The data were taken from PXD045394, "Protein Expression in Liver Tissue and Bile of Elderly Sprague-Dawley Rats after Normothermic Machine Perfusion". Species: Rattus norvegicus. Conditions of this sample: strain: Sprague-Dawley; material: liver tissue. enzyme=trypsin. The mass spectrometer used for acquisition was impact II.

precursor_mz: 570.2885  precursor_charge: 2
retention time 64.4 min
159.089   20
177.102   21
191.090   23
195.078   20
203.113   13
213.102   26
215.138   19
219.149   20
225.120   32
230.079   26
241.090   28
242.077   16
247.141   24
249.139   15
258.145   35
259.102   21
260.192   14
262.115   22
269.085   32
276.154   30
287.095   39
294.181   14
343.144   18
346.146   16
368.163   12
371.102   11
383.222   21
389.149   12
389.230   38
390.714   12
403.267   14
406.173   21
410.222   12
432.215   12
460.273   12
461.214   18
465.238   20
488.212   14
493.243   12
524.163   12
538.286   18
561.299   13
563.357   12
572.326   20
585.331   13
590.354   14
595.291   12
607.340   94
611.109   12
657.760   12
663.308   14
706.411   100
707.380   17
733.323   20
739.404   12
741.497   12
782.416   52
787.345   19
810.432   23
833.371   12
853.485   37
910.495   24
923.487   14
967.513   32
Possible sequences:
* GDGGFVFALEK (prob. 0.99)
PTMs: none
Chemical formula: C53H78N12O16
Explained intensity: 40%
Bonds covered: 8 of 10
Observed mass: 1138.562 Da
Order taken from the database: G1-D2, E10-K11
Annotation: y6 (706.411); y5 (607.340); b4 (287.095); y3 (389.230); y7 (853.485); y2-H2O (258.145); b4-H2O (269.085); y9 (967.513); y2 (276.154); b3 (230.079); y8 (910.495); int(GGF) (262.115); a4 (259.102); b8-H2O (733.323); y4 (460.273)